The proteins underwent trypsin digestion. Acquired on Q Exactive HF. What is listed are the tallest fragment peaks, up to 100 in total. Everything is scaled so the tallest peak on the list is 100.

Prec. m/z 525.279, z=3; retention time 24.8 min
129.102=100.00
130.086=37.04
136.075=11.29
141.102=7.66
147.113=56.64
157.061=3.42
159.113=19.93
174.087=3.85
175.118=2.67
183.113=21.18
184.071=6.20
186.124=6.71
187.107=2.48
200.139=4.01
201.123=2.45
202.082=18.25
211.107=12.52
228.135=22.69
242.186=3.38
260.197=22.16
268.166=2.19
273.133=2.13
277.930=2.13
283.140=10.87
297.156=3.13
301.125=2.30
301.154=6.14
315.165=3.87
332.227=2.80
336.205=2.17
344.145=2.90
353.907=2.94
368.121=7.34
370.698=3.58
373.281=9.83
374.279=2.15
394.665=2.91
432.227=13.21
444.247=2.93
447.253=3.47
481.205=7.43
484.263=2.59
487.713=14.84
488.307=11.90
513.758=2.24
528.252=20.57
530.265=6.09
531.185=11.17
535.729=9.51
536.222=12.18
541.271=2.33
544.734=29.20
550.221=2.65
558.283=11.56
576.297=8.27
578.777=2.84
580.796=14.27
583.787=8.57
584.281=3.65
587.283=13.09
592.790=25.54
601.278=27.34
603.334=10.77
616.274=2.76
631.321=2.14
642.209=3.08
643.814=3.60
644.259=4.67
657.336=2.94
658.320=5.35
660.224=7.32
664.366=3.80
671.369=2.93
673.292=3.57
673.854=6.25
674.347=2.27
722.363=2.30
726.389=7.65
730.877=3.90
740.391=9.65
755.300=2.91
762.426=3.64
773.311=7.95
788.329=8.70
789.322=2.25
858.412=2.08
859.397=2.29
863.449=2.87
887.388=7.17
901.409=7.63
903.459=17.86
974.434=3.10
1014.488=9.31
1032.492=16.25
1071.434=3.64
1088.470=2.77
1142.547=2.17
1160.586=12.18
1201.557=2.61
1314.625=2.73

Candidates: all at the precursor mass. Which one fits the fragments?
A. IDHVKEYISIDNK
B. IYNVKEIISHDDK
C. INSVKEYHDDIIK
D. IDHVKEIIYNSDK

C fits best. A count of matched b and y ions gives 4 for A, 2 for B, 19 for C and 2 for D.

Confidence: confident, 99%
Peak assignments: y(1)-18 = 129.102; y(1)-17 = 130.086; imm(Y) = 136.075; y(1) = 147.113; a(2) = 200.139; b(2)-17 = 211.107; b(2) = 228.135; y(2)-18 = 242.186; y(2) = 260.197; b(3)-18 = 297.156; b(3) = 315.165; internal DDI = 344.145; internal HDD = 368.121; y(6)^2 = 370.698; y(3) = 373.281; internal SVKE = 444.247; internal HDDI = 481.205; y(4) = 488.307; internal YHDD = 531.185; y(9)^2 = 580.796; b(10)^2 = 601.278; y(5) = 603.334; b(6) = 671.369; y(11)^2 = 673.854; y(12)-17^2 = 722.363; y(12)^2 = 730.877; y(6) = 740.391; y(7) = 903.459; y(8)-18 = 1014.488; y(8) = 1032.492; y(9) = 1160.586; b(10) = 1201.557; b(11) = 1314.625